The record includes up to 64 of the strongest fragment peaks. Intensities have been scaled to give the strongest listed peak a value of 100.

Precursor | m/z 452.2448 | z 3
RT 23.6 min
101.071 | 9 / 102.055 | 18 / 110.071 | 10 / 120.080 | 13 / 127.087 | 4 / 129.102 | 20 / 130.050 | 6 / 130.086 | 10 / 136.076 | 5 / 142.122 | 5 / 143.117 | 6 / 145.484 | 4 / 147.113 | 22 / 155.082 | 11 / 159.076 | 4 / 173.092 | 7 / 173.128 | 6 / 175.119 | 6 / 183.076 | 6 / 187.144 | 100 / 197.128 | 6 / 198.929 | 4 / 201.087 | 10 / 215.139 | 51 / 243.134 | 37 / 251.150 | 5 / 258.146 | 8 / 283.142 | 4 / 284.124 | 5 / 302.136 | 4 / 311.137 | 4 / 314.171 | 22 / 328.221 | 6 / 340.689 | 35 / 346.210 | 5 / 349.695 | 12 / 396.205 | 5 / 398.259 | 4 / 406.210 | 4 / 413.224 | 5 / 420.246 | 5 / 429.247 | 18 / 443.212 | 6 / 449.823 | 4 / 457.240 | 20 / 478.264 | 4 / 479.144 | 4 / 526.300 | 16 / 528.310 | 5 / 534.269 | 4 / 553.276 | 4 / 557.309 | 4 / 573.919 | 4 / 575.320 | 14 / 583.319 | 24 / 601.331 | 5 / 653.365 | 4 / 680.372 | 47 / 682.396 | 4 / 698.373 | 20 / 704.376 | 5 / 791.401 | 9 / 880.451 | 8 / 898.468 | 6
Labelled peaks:
- a2, 187.144
- b2, 215.139
- y7-H2O, 680.372
- int LE, 243.134
- y7-H2O 2+, 340.689
- y6-H2O, 583.319
- int LEA, 314.171
- y1, 147.113
- y1-H2O, 129.102
- y7, 698.373
- imm. E, 102.055
- y4-H2O, 429.247
- y5-H2O, 526.300
- y7 2+, 349.695
- int PG, 155.082
- y1-NH3, 130.086
- int EA, 201.087
- imm. Q, 101.071
- y9-H2O, 880.451
- y2-NH3, 258.146
- int TA, 173.092
- b2-H2O, 197.128
- int LEAE, 443.212
- int EA-H2O, 183.076
- b3, 328.221
- y9, 898.468
- b5, 528.310
- int EPG, 284.124
- y3, 346.210
- y6, 601.331
- int PG-CO, 127.087
Proposed peptide: TILEAEPGPTAQK, confident, 99%
Modifications: none | Formula: C59H99N15O21 | Calculated monoisotopic mass: 1353.7140 Da | Precursor error: -1.1 ppm | Intensity explained: 74% | Cleavages seen: 8 of 12 | Measured neutral mass: 1353.713 Da | Stretches of unproven order: T1-I2, G8-T10, A11-Q12

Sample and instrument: Recorded for this sample: run type: standard. The peptide ions were fragmented by HCD. The peptides are synthetic standards.